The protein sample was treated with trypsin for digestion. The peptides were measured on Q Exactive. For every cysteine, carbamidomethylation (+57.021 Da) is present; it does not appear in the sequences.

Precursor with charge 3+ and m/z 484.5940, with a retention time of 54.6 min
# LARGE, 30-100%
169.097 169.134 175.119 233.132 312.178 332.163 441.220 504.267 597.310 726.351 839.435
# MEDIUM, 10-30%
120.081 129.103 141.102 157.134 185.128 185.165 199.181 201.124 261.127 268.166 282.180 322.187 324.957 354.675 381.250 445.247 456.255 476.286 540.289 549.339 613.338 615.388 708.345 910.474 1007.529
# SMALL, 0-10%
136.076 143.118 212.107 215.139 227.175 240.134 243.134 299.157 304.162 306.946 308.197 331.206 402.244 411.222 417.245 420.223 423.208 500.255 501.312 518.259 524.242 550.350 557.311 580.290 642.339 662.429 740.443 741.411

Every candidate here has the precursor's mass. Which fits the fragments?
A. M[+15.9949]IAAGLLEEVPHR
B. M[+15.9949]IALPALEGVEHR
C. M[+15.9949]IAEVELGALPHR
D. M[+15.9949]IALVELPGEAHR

Answer: B
Per candidate, the matched b and y ions number 4 for A, 16 for B, 4 for C and 7 for D.

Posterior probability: 99%
Peak identities:
175.119  y1+ +R
312.178  y2+ +H
441.220  y3+ +E
540.289  y4+ +V
597.310  y5+ +G
299.157  y5++
726.351  y6+ +E
839.435  y7+ +L
420.223  y7++
910.474  y8+ +A
1007.529  y9+ +P
504.267  y9++
261.127  b2+ +M[+15.9949]I
332.163  b3+ +A
445.247  b4+ +L
613.338  b6+ +PA
423.208  y3-H2O+
212.107  y3-H2O++
708.345  y6-H2O+
354.675  y6-H2O++
411.222  y7-H2O++
268.166  b3-CH4SO+
381.250  b4-CH4SO+
549.339  b6-CH4SO+
662.429  b7-CH4SO+
233.132  a2+
141.102  internal PA-CO
157.134  internal IA-CO
169.097  internal PA
185.128  internal IA
215.139  internal LE-CO
243.134  internal LE
282.180  internal ALP
550.350  b6-CH4SO+ isotope